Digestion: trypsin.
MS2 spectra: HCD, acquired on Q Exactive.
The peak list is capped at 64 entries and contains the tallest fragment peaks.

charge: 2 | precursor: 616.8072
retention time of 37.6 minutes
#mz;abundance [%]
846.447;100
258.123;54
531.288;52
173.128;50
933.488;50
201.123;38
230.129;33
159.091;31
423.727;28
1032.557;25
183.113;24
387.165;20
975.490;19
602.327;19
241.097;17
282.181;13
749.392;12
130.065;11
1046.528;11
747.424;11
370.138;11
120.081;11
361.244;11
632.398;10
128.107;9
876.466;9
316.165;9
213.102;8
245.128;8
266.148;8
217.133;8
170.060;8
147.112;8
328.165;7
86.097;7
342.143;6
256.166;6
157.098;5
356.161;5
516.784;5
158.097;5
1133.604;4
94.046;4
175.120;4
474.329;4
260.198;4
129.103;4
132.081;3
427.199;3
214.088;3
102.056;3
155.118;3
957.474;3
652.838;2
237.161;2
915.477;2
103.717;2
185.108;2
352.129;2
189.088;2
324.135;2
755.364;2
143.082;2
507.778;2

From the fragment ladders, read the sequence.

Given a precursor m/z of 616.8072 and a charge of 2+, the neutral mass equals 1231.600 Da.

The y series is read from the C-terminus and starts from water plus a proton (19.018):
y1 175.120: +156.102 = R
y? 531.288: +356.168 = an open gap
y? 602.327: +71.039 = A
y? 749.392: +147.065 = F
y? 846.447: +97.055 = P
y? 975.490: +129.043 = E
y? 1046.528: +71.038 = A
Remainder from the last y ion to MH+: 186.08 = W

Stepping through the b ions from the N-terminus, beginning from a proton (1.007):
b2 258.123: +257.116 = a gap that could be A + W, or E + Q
b3 387.165: +129.042 = E

Result: WAEPFA(356.168 Da)R, incomplete where a mass is shown.

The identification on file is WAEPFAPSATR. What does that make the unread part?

The gap of 356.168 is PSAT, calculated 356.170.
Total: 1231.599 Da calculated, 1231.600 Da from the precursor.

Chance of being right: 0.99
Identified fragments: imm(E) (102.06); imm(F) (120.08); imm(W) (159.09); y1 (175.12); PF-28 internal (217.13); a2 (230.13); PF internal (245.13); b2 (258.12); y5(2+) (266.15); PFA internal (316.17); b3 (387.17); y8(2+) (423.73); y5 (531.29); y6 (602.33); y7 (749.39); y8 (846.45); y9-18 (957.47); y9 (975.49); y10 (1046.53)